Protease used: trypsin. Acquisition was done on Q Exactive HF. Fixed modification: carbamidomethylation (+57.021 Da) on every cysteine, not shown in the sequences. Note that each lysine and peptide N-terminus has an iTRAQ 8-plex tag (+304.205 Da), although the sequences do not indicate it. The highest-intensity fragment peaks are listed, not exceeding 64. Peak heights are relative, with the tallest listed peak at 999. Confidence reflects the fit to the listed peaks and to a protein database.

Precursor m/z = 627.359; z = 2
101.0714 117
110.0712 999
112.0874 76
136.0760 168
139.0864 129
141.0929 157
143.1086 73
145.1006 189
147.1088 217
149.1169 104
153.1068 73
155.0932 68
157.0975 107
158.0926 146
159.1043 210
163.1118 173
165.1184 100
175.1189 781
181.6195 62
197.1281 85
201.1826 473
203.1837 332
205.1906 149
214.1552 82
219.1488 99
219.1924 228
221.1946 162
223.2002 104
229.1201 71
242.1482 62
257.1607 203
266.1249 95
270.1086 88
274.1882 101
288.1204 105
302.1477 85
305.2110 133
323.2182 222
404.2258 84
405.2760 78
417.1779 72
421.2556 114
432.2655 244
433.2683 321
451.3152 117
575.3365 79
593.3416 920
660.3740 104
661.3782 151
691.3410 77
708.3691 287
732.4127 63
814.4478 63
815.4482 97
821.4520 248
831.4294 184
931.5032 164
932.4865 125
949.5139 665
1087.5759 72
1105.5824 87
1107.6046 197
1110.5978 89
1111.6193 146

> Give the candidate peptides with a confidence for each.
{"QIDATFVR": "near certain"}

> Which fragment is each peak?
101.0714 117 immonium Q
110.0712 999 unassigned
112.0874 76 immonium R-NH3
136.0760 168 unassigned
139.0864 129 unassigned
141.0929 157 unassigned
143.1086 73 unassigned
145.1006 189 unassigned
147.1088 217 unassigned
149.1169 104 unassigned
153.1068 73 unassigned
155.0932 68 unassigned
157.0975 107 unassigned
158.0926 146 y1-NH3+
159.1043 210 unassigned
163.1118 173 unassigned
165.1184 100 unassigned
175.1189 781 y1+
181.6195 62 unassigned
197.1281 85 unassigned
201.1826 473 unassigned
203.1837 332 unassigned
205.1906 149 unassigned
214.1552 82 unassigned
219.1488 99 unassigned
219.1924 228 unassigned
221.1946 162 unassigned
223.2002 104 unassigned
229.1201 71 unassigned
242.1482 62 unassigned
257.1607 203 y2-NH3+
266.1249 95 unassigned
270.1086 88 DAT-H2O internal
274.1882 101 y2+
288.1204 105 DAT internal
302.1477 85 unassigned
305.2110 133 tag ion
323.2182 222 unassigned
404.2258 84 y3-NH3+
405.2760 78 a1+
417.1779 72 unassigned
421.2556 114 y3+
432.2655 244 unassigned
433.2683 321 b1+
451.3152 117 unassigned
575.3365 79 y5-H2O+
593.3416 920 y5+
660.3740 104 unassigned
661.3782 151 b3+
691.3410 77 y6-NH3+
708.3691 287 y6+
732.4127 63 b4+
814.4478 63 unassigned
815.4482 97 b5-H2O+
821.4520 248 y7+
831.4294 184 unassigned
931.5032 164 unassigned
932.4865 125 unassigned
949.5139 665 unassigned
1087.5759 72 unassigned
1105.5824 87 unassigned
1107.6046 197 unassigned
1110.5978 89 unassigned
1111.6193 146 unassigned

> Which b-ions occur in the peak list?
b1, b3 and b4.

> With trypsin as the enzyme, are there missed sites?
No missed sites.

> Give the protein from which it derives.
Protein phosphatase 1 regulatory subunit 7 (PPP1R7, A0A8C2NH13), residues 385 to 392.

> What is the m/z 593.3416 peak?
The signal at m/z 593.3416 is annotated y5+: the last 5 residues (ATFVR), charge 1+.